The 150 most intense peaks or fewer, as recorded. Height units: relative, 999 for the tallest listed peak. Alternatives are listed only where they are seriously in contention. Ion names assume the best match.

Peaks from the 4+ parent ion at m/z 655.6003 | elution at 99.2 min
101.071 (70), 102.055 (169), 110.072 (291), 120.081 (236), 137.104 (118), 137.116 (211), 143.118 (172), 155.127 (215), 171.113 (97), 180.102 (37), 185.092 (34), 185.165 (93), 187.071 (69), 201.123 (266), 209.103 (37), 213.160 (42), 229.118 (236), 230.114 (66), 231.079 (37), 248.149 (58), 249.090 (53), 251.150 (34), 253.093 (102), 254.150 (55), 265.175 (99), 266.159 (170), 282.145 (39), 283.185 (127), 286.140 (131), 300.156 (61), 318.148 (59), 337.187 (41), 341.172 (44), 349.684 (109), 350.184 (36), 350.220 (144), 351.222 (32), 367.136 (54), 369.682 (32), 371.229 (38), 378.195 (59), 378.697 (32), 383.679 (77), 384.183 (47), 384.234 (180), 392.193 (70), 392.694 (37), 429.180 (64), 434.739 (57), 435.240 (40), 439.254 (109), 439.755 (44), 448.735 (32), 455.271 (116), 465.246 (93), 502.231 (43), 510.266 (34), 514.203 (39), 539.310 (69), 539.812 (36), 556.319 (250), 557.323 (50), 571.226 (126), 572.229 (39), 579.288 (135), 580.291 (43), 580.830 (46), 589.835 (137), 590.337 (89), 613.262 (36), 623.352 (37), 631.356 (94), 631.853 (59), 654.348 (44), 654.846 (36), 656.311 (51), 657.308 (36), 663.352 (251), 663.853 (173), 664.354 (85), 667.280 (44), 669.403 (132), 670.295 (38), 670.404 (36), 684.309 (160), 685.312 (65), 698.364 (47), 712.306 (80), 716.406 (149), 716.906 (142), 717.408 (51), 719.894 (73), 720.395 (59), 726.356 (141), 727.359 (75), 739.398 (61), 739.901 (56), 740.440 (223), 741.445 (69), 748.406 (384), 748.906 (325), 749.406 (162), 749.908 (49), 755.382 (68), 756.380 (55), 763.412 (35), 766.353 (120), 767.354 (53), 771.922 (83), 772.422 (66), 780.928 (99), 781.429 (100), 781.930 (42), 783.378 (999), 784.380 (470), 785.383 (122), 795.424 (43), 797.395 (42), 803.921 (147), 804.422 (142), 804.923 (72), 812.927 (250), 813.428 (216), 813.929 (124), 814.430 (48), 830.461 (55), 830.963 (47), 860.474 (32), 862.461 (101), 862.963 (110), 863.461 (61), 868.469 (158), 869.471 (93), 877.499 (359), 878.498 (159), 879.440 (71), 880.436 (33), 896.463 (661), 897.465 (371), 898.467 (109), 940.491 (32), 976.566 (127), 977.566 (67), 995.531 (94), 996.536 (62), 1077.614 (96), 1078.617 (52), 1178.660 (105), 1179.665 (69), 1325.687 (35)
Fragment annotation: {"155.127": "y1 +K(+8.01)", "283.185": "y2 +Q", "384.234": "y3 +T", "455.271": "y4 +A", "556.319": "y5 +T", "669.403": "y6 +I", "740.440": "y7 +A", "877.499": "y8 +H", "439.254": "y8++", "976.566": "y9 +V", "1077.614": "y10 +T", "539.310": "y10++", "1178.660": "y11 +T", "589.835": "y11++", "1325.687": "y12 +M(+15.99)", "663.352": "y12++", "719.894": "y13++ +L", "748.406": "y14++ +G", "812.927": "y15++ +E", "862.461": "y16++ +V", "213.160": "b2 +VI", "350.220": "b3 +H", "465.246": "b4 +D", "579.288": "b5 +N", "726.356": "b6 +F", "783.378": "b7 +G", "392.193": "b7++", "896.463": "b8 +I", "448.735": "b8++", "995.531": "b9 +V", "137.116": "y1-H2O", "265.175": "y2-H2O", "266.159": "y2-NH3", "860.474": "y8-NH3", "580.830": "y11-H2O++", "631.356": "y12-CH4SO++", "716.406": "y14-CH4SO++", "739.398": "y14-H2O++", "780.928": "y15-CH4SO++", "803.921": "y15-H2O++", "830.461": "y16-CH4SO++", "766.353": "b7-NH3", "383.679": "b7-NH3++", "879.440": "b8-NH3", "185.165": "a2", "698.364": "a6", "755.382": "a7", "868.469": "a8", "143.118": "int(GI-CO)", "171.113": "int(GI)", "187.071": "int(EG)", "201.123": "int(TV)", "209.103": "int(HA)", "229.118": "int(VE)", "230.114": "int(TQ)", "231.079": "int(M(+15.99)T-H2O)", "249.090": "int(M(+15.99)T)", "251.150": "int(IH)", "253.093": "int(HD)", "282.145": "int(EGL-H2O)", "286.140": "int(VEG)", "300.156": "int(EGL)", "318.148": "int(GLM(+15.99))", "367.136": "int(HDN)", "514.203": "int(HDNF)", "101.071": "immonium Q", "102.055": "immonium E", "110.072": "immonium H", "120.081": "immonium F", "351.222": "b3 isotope", "384.183": "b7-NH3++ isotope", "392.694": "b7++ isotope", "439.755": "y8++ isotope", "539.812": "y10++ isotope", "557.323": "y5 isotope", "580.291": "b5 isotope", "590.337": "y11++ isotope", "631.853": "y12-CH4SO++ isotope", "663.853": "y12++ isotope", "664.354": "y12++ 2nd isotope", "670.404": "y6 isotope", "716.906": "y14-CH4SO++ isotope", "717.408": "y14-CH4SO++ 2nd isotope", "720.395": "y13++ isotope", "727.359": "b6 isotope", "739.901": "y14-H2O++ isotope", "741.445": "y7 isotope", "748.906": "y14++ isotope", "749.406": "y14++ 2nd isotope", "749.908": "y14++ 3rd isotope", "756.380": "a7 isotope", "767.354": "b7-NH3 isotope", "781.429": "y15-CH4SO++ isotope", "781.930": "y15-CH4SO++ 2nd isotope", "784.380": "b7 isotope", "785.383": "b7 2nd isotope", "804.422": "y15-H2O++ isotope", "804.923": "y15-H2O++ 2nd isotope", "813.428": "y15++ isotope", "813.929": "y15++ 2nd isotope", "814.430": "y15++ 3rd isotope", "830.963": "y16-CH4SO++ isotope", "862.963": "y16++ isotope", "863.461": "y16++ 2nd isotope", "869.471": "a8 isotope", "878.498": "y8 isotope", "880.436": "b8-NH3 isotope", "897.465": "b8 isotope", "898.467": "b8 2nd isotope", "977.566": "y9 isotope", "996.536": "b9 isotope", "1078.617": "y10 isotope", "1179.665": "y11 isotope"}
Call: VIHDNFGIVEGLM(+15.99)TTVHAITATQK(+8.01) [99%]
Molecular formula: C109[13C]6H187N29[15N]2O36S | Mass error: +3.9 ppm | Explained intensity: 88% | Protein: Glyceraldehyde-3-phosphate dehydrogenase (GAPDH, P04406) | Protein positions: 163-186 | Taxon: Homo sapiens | Measured neutral mass: 2618.372 Da | Order not shown by the fragments: V1-I2

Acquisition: The sample comes from Homo sapiens. Conditions of this sample: strain: SNU-1; material: cells; health: stomach cancer; fraction: fraction 7. Digest: trypsin. Setup: Q Exactive, HCD.